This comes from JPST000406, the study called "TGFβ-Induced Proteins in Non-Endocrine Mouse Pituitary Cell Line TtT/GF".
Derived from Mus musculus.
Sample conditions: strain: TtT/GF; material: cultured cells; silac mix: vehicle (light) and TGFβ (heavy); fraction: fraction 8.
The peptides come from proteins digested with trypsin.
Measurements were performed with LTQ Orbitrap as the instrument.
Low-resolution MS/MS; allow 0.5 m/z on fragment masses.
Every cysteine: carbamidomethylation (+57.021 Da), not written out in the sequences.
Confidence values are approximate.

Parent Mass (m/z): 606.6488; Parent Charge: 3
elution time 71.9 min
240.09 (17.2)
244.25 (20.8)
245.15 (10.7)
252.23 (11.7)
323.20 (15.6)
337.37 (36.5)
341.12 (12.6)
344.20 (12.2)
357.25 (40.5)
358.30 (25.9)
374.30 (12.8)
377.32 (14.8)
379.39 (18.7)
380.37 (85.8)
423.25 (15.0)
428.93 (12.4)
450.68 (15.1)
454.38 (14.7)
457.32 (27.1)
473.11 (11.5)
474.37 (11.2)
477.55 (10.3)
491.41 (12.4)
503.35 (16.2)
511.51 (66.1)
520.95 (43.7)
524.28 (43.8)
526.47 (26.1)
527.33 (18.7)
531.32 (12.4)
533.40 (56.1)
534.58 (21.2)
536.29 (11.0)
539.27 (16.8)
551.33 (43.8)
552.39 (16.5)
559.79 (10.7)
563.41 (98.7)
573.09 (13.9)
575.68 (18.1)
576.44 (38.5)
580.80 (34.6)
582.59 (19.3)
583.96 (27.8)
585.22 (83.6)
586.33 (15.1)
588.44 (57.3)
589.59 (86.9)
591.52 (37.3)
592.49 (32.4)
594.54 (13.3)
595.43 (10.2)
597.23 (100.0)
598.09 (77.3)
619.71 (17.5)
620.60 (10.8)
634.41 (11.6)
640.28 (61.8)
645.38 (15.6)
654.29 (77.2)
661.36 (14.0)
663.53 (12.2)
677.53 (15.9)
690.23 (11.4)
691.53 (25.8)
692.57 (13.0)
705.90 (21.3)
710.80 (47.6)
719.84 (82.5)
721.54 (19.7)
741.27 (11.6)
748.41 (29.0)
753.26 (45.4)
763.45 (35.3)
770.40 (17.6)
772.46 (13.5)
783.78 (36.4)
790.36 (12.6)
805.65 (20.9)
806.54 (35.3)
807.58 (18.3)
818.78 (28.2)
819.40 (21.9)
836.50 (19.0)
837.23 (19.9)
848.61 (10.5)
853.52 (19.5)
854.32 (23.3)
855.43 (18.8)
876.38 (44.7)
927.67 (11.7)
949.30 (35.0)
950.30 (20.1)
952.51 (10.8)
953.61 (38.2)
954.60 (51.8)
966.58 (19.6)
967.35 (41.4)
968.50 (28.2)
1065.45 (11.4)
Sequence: LDTHPAMVTVLEMGAAR[Label:13C(6)] (confidence 99%)
Modified residues: a heavy SILAC label on R17 | Matched intensity: 23% | Cleavages seen: 9 of 16 | Protein match: Heat shock protein 75 kDa, mitochondrial (Trap1, Q9CQN1) | Species: Mus musculus | Observed mass: 1816.925 Da | Stretches of unproven order: L1-V8
Interpreted peaks:
252.23,y2
323.20,y3
380.37,y4
511.51,y5
640.28,y6
753.26,y7
953.61,y9
477.55,y9++
966.58,b9
533.40,b10++
654.29,b12++
719.84,b13++
783.78,b15++
819.40,b16++
748.41,b14++ or b7-H2O